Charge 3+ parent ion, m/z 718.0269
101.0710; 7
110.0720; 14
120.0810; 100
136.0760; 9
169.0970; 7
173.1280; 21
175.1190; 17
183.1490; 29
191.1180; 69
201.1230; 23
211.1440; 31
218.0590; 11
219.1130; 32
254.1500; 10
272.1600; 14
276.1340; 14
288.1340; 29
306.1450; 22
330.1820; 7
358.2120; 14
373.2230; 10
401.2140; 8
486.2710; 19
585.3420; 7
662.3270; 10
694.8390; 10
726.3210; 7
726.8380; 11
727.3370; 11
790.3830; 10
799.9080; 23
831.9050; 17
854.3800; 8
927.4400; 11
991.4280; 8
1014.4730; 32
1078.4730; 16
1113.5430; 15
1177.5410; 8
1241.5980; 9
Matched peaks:
101.0710 → imm(Q)
110.0720 → imm(H)
120.0810 → imm(F)
169.0970 → AP internal
173.1280 → SL-CO internal
175.1190 → y1
183.1490 → PL-CO internal
191.1180 → a2
201.1230 → SL internal
211.1440 → PL internal
219.1130 → b2
254.1500 → SLA-H2O internal
272.1600 → SLA internal
276.1340 → FQ internal
288.1340 → b3-H2O
306.1450 → b3
358.2120 → PLF internal
401.2140 → b4-H2O
486.2710 → PLFQ internal
585.3420 → PLFQV internal
662.3270 → y6-CH4SO
694.8390 → y12-CH4SO 2+
726.3210 → y6
726.8380 → y12 2+
727.3370 → y12 2+ isotope
790.3830 → y7-CH4SO
799.9080 → y14-CH4SO 2+
831.9050 → y14 2+
854.3800 → y7
927.4400 → y8-CH4SO
1014.4730 → y9-CH4SO
1078.4730 → y9
1113.5430 → y10-CH4SO
1177.5410 → y10
1241.5980 → y11-CH4SO
Assignment: AFSLAPLFQVSHQFAM[+15.9949]GER (0.99)
Modifications: oxidation on M16
Molecular formula: C98H146N26O27S
Precursor error: +0.8 ppm
Matched intensity: 94%
Backbone bonds with an ion: 9 of 18
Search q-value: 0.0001
Taxon: Neurospora crassa
Measured neutral mass: 2151.059 Da

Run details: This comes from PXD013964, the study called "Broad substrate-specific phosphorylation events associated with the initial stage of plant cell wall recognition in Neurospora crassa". The biological source of the sample is Neurospora crassa. The sample: strain: FGSC 2489; genotype: wild type; medium: Vogel's salts, pre-grown on 2% sucrose; treatment: glucomannodextrins; dose: 2 mM; time: 2 minute. Proteins were digested with trypsin. The measurements were made on Q Exactive.